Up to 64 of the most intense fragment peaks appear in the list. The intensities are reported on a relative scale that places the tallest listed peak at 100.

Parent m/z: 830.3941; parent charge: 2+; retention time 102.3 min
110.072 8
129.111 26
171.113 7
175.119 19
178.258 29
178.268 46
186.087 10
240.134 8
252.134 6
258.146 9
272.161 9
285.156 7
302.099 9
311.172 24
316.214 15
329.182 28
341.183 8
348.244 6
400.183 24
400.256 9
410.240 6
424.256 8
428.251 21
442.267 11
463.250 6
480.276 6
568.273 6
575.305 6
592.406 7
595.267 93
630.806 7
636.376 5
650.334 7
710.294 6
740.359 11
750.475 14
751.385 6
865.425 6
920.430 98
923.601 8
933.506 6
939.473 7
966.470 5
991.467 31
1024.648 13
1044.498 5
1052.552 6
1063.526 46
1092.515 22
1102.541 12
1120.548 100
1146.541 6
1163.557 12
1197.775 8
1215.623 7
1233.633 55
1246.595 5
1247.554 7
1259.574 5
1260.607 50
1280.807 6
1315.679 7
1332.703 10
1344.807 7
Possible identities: {"IGNDPATAPLDPYC[Carbamidomethyl]R": "99%"}
PTMs: carbamidomethylation on C14
Molecular formula: C71H110N20O24S
Calculated monoisotopic mass: 1658.7723 Da
Error: +0.8 ppm
Matched intensity: 37%
Cleavages seen: 10 of 14
Source protein: Probable dehydrogenase protein (RHE_CH01727, Q2K9G4)
Position in protein: 442-456
Assigned peaks:
b(2)	171.113
y(1)	175.119
b(3)	285.156
internal-PATA	341.183
b(4)	400.183
b(6)	568.273
y(4)	595.267
y(11)^2+	630.806
y(5)	710.294
b(8)	740.359
y(7)	920.430
y(8)	991.467
y(9)	1092.515
y(10)	1163.557
y(11)	1260.607

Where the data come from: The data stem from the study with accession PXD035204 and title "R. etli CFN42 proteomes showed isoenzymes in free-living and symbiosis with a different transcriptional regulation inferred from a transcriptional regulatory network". The sample material stems from Rhizobium etli CFN 42. Digestion of the proteins employed trypsin. Tandem mass spectra were obtained on LTQ by means of HCD fragmentation.